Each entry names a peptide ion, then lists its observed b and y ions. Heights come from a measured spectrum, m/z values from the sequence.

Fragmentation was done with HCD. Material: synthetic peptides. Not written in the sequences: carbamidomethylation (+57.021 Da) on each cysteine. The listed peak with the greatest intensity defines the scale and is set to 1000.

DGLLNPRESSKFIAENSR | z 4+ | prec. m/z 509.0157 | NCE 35
BEGIN PEAKS
173.056:150 = b(2)
175.119:100 = y(1)
262.151:27 = y(2)
286.140:184 = b(3)
288.640:6 = y(5)^2
345.182:37 = y(6)^2
376.194:130 = y(3)
399.224:9 = b(4)
418.717:38 = y(7)^2
448.235:9 = b(8)^2
475.248:14 = y(12)^3
482.764:35 = y(8)^2
505.237:247 = y(4)
507.599:300 = y(13)^3
526.280:6 = y(9)^2
545.613:389 = y(14)^3
569.796:21 = y(10)^2
576.274:1000 = y(5)
583.308:900 = y(15)^3
621.002:105 = y(16)^3
634.318:29 = y(11)^2
640.010:58 = y(17)^3
689.358:446 = y(6)
760.894:158 = y(13)^2
817.916:85 = y(14)^2
836.426:202 = y(7)
874.458:34 = y(15)^2
END PEAKS

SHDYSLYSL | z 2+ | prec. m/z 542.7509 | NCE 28
BEGIN PEAKS
110.071:16 = Imm-H
132.102:367 = y(1)
219.134:1000 = y(2)
225.098:112 = b(2)
295.614:3 = b(5)^2
340.125:101 = b(3)
352.156:8 = b(6)^2
382.197:66 = y(3)
433.688:21 = b(7)^2
477.204:72 = b(8)^2
495.281:2 = y(4)
503.188:151 = b(4)
590.221:195 = b(5)
703.305:625 = b(6)
866.368:416 = b(7)
953.400:115 = b(8)
END PEAKS

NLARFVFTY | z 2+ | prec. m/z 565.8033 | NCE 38
BEGIN PEAKS
182.081:1000 = y(1)
228.134:200 = b(2)
283.129:609 = y(2)
299.171:71 = b(3)
301.674:32 = b(5)^2
351.208:19 = b(6)^2
430.197:15 = y(3)
455.272:345 = b(4)
602.341:393 = b(5)
701.409:686 = b(6)
832.435:96 = y(6)
848.478:549 = b(7)
903.472:441 = y(7)
949.525:91 = b(8)
1016.556:26 = y(8)
END PEAKS

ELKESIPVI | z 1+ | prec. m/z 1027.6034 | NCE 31
BEGIN PEAKS
328.223:426 = y(3)
371.229:269 = b(3)
500.271:474 = b(4)
587.304:809 = b(5)
700.388:1000 = b(6)
END PEAKS